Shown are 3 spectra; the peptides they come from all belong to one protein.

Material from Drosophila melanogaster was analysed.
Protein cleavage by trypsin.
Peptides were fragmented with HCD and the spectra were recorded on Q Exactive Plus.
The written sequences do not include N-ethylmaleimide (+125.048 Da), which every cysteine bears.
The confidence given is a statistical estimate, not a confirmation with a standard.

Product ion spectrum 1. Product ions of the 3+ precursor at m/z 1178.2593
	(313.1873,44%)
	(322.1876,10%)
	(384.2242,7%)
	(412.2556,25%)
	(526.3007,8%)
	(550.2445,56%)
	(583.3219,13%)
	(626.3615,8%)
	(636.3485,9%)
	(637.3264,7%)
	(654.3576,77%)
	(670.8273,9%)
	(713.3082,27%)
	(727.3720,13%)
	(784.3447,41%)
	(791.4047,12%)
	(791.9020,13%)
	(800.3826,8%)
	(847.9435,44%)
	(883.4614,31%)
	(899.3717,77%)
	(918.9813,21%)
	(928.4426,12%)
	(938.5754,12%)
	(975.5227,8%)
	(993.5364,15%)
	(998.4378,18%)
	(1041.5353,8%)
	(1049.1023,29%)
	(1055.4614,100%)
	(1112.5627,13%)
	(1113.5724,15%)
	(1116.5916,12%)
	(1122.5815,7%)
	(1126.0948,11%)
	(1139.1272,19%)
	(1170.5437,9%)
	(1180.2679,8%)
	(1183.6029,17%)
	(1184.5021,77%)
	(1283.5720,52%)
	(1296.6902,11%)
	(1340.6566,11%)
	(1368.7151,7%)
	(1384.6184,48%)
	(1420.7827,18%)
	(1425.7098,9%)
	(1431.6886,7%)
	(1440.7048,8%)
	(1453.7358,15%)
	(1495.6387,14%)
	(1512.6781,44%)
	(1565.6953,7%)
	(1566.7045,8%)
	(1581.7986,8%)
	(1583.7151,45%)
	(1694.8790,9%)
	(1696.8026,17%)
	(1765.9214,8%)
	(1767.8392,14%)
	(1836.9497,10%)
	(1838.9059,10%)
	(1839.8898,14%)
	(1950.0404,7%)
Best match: AQIVGGGAPEIEM[Oxidation]ALQLAALAQTVEGVDAYCFR 99%
Peaks accounted for: b3 at 313.1873, y2 at 322.1876, int QLAA at 384.2242, b4 at 412.2556, b6 at 526.3007, y3 at 550.2445, b7 at 583.3219, a8 at 626.3615, b8-H2O at 636.3485, b8-NH3 at 637.3264, b8 at 654.3576, y4 at 713.3082, y5 at 784.3447, y6 at 899.3717, b11-H2O at 975.5227, b11 at 993.5364, y7 at 998.4378, y8 at 1055.4614, b12 at 1122.5815, y9 at 1184.5021, y10 at 1283.5720, b14 at 1340.6566, y11 at 1384.6184, y25-NH3^2 at 1431.6886, b15 at 1453.7358, y12 at 1512.6781, y13-H2O at 1565.6953, y13-H2O iso1 at 1566.7045, b16 at 1581.7986, y13 at 1583.7151, b17 at 1694.8790, y14 at 1696.8026, b18 at 1765.9214, y15 at 1767.8392, b19 at 1836.9497, b20 at 1950.0404

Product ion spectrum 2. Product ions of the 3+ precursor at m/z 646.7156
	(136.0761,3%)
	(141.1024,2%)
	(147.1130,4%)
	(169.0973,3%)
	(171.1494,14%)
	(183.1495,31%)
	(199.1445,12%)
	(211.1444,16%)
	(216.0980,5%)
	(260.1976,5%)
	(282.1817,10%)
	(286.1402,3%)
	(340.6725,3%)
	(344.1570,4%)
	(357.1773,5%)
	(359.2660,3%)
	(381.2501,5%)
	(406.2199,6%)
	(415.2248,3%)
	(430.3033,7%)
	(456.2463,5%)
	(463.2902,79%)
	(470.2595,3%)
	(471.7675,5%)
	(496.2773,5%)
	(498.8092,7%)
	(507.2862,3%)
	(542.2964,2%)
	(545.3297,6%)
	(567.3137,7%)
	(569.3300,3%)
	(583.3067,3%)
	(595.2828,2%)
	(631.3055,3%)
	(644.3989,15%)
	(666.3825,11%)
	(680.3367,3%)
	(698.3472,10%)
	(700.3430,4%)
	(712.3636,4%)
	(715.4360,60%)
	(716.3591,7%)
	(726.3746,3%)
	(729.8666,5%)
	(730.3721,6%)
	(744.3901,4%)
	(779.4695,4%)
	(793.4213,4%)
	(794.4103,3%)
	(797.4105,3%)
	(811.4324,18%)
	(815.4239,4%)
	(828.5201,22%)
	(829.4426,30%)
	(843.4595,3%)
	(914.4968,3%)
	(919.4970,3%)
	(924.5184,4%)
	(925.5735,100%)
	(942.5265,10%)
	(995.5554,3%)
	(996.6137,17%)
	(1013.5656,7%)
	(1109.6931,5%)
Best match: VVSQQSSLLAPIAVDAVLK 99%
Peaks accounted for: int AP-CO at 141.1024, y1 at 147.1130, int AP at 169.0973, a2 at 171.1494, int PI-CO at 183.1495, b2 at 199.1445, int PI at 211.1444, int SQ at 216.0980, y2 at 260.1976, int LAP at 282.1817, int AVD at 286.1402, int SQQ at 344.1570, int AVDA at 357.1773, y3 at 359.2660, int PIAV at 381.2501, y4 at 430.3033, y9^2 at 463.2902, int PIAVD at 496.2773, y10^2 at 498.8092, b5 at 542.2964, y5 at 545.3297, int PIAVDA at 567.3137, y6 at 644.3989, b7-H2O at 698.3472, y7 at 715.4360, b7 at 716.3591, b8-H2O at 811.4324, y8 at 828.5201, b8 at 829.4426, b9-H2O at 924.5184, y9 at 925.5735, b9 at 942.5265, b10-H2O at 995.5554, y10 at 996.6137, b10 at 1013.5656, y11 at 1109.6931

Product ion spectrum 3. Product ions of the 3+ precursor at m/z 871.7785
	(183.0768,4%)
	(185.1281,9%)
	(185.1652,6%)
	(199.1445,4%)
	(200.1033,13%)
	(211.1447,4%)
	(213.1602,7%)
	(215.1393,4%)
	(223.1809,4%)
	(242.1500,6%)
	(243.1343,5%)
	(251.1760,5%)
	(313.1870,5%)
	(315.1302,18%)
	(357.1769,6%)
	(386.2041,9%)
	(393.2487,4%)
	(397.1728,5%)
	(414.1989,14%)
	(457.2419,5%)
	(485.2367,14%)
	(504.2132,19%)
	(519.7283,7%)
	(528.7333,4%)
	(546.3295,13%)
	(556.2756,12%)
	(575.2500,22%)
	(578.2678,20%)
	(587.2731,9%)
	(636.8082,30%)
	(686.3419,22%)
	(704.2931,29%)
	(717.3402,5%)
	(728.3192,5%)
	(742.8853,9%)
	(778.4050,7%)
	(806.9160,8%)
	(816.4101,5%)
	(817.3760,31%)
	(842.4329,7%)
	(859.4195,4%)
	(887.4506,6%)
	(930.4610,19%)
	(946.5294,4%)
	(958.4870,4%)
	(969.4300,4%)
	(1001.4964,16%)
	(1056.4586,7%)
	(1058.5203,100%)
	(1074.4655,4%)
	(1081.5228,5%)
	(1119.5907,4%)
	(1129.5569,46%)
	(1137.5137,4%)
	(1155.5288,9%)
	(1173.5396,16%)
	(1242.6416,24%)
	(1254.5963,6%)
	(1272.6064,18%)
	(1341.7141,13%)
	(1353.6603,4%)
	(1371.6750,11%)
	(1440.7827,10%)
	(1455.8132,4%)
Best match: AQDVAAGDGTTSVVVIAGALLEACEK 99%
Peaks accounted for: b2-NH3 at 183.0768, int IA at 185.1281, int VI-CO at 185.1652, int VV at 199.1445, b2 at 200.1033, int VI at 213.1602, int LE-CO at 215.1393, int VAA at 242.1500, int LE at 243.1343, int IAGA at 313.1870, b3 at 315.1302, int DVAA at 357.1769, a4 at 386.2041, b4-NH3 at 397.1728, b4 at 414.1989, a5 at 457.2419, b5 at 485.2367, y3 at 504.2132, b6 at 556.2756, y4 at 575.2500, y5 at 704.2931, b8 at 728.3192, y6 at 817.3760, y7 at 930.4610, b11-H2O at 969.4300, y8 at 1001.4964, b12-H2O at 1056.4586, y9 at 1058.5203, b12 at 1074.4655, y10 at 1129.5569, b13-H2O at 1155.5288, b13 at 1173.5396, y11 at 1242.6416, b14-H2O at 1254.5963, b14 at 1272.6064, y12 at 1341.7141, b15-H2O at 1353.6603, b15 at 1371.6750, y13 at 1440.7827

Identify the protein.
T-complex protein 1 subunit delta (CCT4, Q9VK69).

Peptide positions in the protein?
AQDVAAGDGTTSVVVIAGALLEACEK (90-115), VVSQQSSLLAPIAVDAVLK (168-186), AQIVGGGAPEIEMALQLAALAQTVEGVDAYCFR (413-445).

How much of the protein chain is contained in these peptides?
15% coverage, from 78 of 533 residues.